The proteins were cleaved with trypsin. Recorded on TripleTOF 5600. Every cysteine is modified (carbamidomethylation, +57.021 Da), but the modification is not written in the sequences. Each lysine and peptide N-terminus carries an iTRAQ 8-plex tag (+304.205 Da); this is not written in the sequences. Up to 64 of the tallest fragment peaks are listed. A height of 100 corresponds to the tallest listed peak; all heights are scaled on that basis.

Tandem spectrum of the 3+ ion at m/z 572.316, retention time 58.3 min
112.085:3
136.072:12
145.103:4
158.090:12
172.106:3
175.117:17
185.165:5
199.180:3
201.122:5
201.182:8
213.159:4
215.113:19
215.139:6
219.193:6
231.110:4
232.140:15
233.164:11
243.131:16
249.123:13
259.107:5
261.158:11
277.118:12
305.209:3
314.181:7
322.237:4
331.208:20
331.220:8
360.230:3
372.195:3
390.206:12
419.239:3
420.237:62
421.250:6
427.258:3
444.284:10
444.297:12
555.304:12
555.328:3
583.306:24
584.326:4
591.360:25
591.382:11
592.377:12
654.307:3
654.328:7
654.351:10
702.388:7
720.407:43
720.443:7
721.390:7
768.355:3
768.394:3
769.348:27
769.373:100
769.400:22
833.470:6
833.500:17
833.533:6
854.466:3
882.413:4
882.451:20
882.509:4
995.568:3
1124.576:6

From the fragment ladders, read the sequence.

At charge 3+, a precursor m/z of 572.316 gives a neutral mass of 1713.926 Da.

Starting from water plus a proton (19.018), the y series reads from the C-terminus:
y1 175.117: +156.099 = R
y2 232.140: +57.023 = G
y3 331.208: +99.068 = V
y4 444.297: +113.089 = L/I
y5 591.360: +147.063 = F
y6 720.407: +129.047 = E
y7 833.500: +113.093 = L/I
From the final y ion to the full peptide (MH+): 881.43 = a gap, not read here

For the b series, read from the N-terminus and start from a proton (1.007):
b1 420.237: +419.230 = D with the terminal +304.21
b2 583.306: +163.069 = Y
b3 654.351: +71.045 = A
b4 769.373: +115.022 = D
b5 882.451: +113.078 = L/I
b7 1124.576: +242.125 = a gap that could be E + L/I

The peptide that matches is DYADILEFLVGR, with a calculated mass of 1713.924 Da. Caveat: nothing in these steps tells L from I.

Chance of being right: 99%
Labelled peaks:
y1-NH3 158.090
y1 175.117
internal-LV-CO 185.165
internal-LV 213.159
y2-NH3 215.113
y2 232.140
internal-FL-CO 233.164
internal-EF-CO 249.123
internal-EF-H2O 259.107
internal-FL 261.158
internal-EF 277.118
y3-NH3 314.181
y3 331.208
internal-FLV 360.230
b1 420.237
y4-NH3 427.258
y4 444.297
a2 555.304
b2 583.306
y5 591.360
b3 654.351
y6-H2O 702.388
y6 720.407
b4 769.373
y7 833.500
b5 882.451
b7 1124.576